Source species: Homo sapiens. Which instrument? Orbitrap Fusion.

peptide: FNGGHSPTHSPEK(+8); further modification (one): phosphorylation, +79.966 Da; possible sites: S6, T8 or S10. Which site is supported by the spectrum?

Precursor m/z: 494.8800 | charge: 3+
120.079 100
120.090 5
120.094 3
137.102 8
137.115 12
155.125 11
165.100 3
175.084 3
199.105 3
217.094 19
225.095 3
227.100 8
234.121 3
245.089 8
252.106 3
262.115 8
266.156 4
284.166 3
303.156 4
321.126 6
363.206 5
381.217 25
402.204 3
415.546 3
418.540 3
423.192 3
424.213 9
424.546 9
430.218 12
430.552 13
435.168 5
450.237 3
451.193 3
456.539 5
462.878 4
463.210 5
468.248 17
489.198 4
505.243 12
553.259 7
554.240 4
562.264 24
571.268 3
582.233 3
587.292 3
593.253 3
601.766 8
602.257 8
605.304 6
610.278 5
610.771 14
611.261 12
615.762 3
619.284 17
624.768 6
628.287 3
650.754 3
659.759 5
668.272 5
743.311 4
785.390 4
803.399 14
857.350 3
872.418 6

y7^2 at 402.204 and y7 at 803.399 can be matched with the modification on S6, but not with it on T8. Evidence: y4 at 468.248, y5 at 605.304 and y7 at 803.399. Fits S6. Does not fit S10. Answer: S6 (FNGGHS(ph)PTHSPEK(+8)).

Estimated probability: 0.99
Fragment matches: immonium F at 120.079 | y3 at 381.217 | y11-98^2 at 562.264 | y12-98^2 at 619.284 | y4 at 468.248 | y7 at 803.399 | y1-18 at 137.115 | y9-98^2 at 505.243 | y1 at 155.125 | b2-17 at 245.089 | b2 at 262.115 | int PE at 227.100 | y8-98 at 872.418 | y5 at 605.304 | y12^2 at 668.272 | y3-18 at 363.206 | y12-17^2 at 659.759 | y5^2 at 303.156 | y7-18 at 785.390 | prec-17^3 at 489.198 | y2-18 at 266.156 | int PTHS at 423.192 | y2 at 284.166 | y7^2 at 402.204 | y4-18 at 450.237 | int PT at 199.105 | b6-98 at 582.233 | int GGH at 252.106 | int HSPE at 451.193 | a2 at 234.121 | b12-98^2 at 615.762 | y5-18 at 587.292 | int HS at 225.095